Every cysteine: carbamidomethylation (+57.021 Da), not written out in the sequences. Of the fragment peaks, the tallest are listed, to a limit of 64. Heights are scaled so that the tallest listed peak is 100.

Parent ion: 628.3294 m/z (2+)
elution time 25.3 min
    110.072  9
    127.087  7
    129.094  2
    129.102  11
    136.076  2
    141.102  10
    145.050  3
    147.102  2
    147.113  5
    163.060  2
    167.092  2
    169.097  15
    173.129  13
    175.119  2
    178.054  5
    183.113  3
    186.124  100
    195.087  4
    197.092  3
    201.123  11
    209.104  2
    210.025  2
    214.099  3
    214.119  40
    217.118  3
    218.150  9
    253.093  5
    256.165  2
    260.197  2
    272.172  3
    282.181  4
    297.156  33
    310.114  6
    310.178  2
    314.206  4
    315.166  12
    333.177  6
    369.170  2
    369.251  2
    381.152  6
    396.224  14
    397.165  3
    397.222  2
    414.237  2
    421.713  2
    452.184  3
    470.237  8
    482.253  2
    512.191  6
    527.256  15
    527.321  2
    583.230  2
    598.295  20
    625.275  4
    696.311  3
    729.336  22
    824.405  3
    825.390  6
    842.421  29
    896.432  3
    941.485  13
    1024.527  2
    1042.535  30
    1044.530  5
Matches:
1. NVTVLMAGHDAK, probability 99%
Modified residues: none | Monoisotopic mass: 1254.6391 Da | Precursor error: +4.1 ppm | Intensity explained: 78% | Measured neutral mass: 1254.644 Da | Residues whose order the peaks leave open: N1-V2
Explained peaks:
147.113,y1+
218.150,y2+
333.177,y3+
470.237,y4+
527.256,y5+
598.295,y6+
729.336,y7+
842.421,y8+
421.713,y8++
941.485,y9+
1042.535,y10+
214.119,b2+
315.166,b3+
414.237,b4+
527.321,b5+
129.102,y1-H2O+
201.123,y2-NH3+
824.405,y8-H2O+
825.390,y8-NH3+
1024.527,y10-H2O+
197.092,b2-NH3+
297.156,b3-H2O+
396.224,b4-H2O+
186.124,a2+
167.092,int GH-CO
195.087,int GH
253.093,int HD
310.114,int GHD
314.206,int TVL
381.152,int AGHD
397.165,int MAGH
110.072,immonium H

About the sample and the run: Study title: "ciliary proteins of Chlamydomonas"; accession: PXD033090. Species of origin: Chlamydomonas reinhardtii. Experimental condition: strain: 21gr (CC-1690, mt+); genotype: wild type; material: cilia. Protein digestion was performed with trypsin. The instrument was Q Exactive HF, and the fragmentation method was HCD.